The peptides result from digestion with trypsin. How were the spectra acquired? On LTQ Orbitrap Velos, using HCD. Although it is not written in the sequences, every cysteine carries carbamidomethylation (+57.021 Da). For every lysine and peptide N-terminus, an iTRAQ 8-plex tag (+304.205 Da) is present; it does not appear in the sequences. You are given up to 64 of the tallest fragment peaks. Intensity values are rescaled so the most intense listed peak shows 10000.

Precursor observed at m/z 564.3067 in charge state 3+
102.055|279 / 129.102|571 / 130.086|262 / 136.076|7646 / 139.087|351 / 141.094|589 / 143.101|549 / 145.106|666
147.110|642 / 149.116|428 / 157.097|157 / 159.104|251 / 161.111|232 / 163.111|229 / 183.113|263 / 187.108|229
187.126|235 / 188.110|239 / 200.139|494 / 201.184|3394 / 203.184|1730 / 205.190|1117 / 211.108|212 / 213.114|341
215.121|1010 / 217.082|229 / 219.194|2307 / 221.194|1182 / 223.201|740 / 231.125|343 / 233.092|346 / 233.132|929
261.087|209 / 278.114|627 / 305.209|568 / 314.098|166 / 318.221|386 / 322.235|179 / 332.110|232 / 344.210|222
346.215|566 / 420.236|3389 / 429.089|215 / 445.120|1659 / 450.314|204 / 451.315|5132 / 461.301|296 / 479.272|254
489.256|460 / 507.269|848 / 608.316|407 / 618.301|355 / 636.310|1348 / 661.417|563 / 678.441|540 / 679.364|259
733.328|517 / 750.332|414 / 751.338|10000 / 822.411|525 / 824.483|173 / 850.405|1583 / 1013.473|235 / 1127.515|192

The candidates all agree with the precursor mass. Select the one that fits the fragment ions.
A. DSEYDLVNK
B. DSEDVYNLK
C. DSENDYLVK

B, which is DSEDVYNLK. Matched b and y ions per candidate: 4 for A, 9 for B and 5 for C.

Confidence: 0.99
Peak annotations: 102.055 = E immonium, 136.076 = Y immonium, 217.082 = int(SE), 278.114 = int(YN), 305.209 = tag ion, 314.098 = int(SED-H2O), 332.110 = int(SED), 420.236 = b(1), 451.315 = y(1), 479.272 = a(2), 489.256 = b(2)-H2O, 507.269 = b(2), 608.316 = a(3), 618.301 = b(3)-H2O, 636.310 = b(3), 661.417 = y(3)-NH3, 678.441 = y(3), 733.328 = b(4)-H2O, 751.338 = b(4), 822.411 = a(5), 824.483 = y(4)-NH3, 850.405 = b(5), 1013.473 = b(6), 1127.515 = b(7)